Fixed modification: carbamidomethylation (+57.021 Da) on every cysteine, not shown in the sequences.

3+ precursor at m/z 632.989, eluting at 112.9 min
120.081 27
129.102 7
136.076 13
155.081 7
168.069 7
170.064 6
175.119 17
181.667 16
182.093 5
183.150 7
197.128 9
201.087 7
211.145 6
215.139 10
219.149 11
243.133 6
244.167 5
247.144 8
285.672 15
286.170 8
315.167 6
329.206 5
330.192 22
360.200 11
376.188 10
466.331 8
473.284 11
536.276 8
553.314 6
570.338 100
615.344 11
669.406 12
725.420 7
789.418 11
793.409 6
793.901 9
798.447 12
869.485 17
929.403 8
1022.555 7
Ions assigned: 175.12 -> y1 +R, 360.20 -> y3 +AN, 473.28 -> y4 +L, 570.34 -> y5 +P, 285.67 -> y5^2+, 669.41 -> y6 +V, 798.45 -> y7 +E, 869.49 -> y8 +A, 247.14 -> b2 +FV, 376.19 -> b3 +E, 929.40 -> b8, 553.31 -> y5-17, 219.15 -> a2, 183.15 -> int(PL-28), 197.13 -> int(VP), 201.09 -> int(AE), 211.15 -> int(PL), 120.08 -> immonium F, 136.08 -> immonium Y
Suggested sequence: FVEFYGEGVAEVPLANR
Probability correct: 0.99
Monoisotopic mass: 1895.9418 Da
Matched intensity: 64%
Backbone bonds with an ion: 10 of 16
Protein: Aconitate hydratase A (acn, O53166)
Residues: 278-294
Neutral mass: 1895.945 Da

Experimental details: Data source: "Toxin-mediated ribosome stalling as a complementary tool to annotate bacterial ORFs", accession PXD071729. Sample species: Mycobacterium tuberculosis H37Rv. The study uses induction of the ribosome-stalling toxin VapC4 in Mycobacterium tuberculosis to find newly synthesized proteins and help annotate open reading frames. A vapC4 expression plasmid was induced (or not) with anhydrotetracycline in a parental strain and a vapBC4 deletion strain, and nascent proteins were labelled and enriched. Peptides were generated by digestion with trypsin. Spectra were acquired on Orbitrap Eclipse.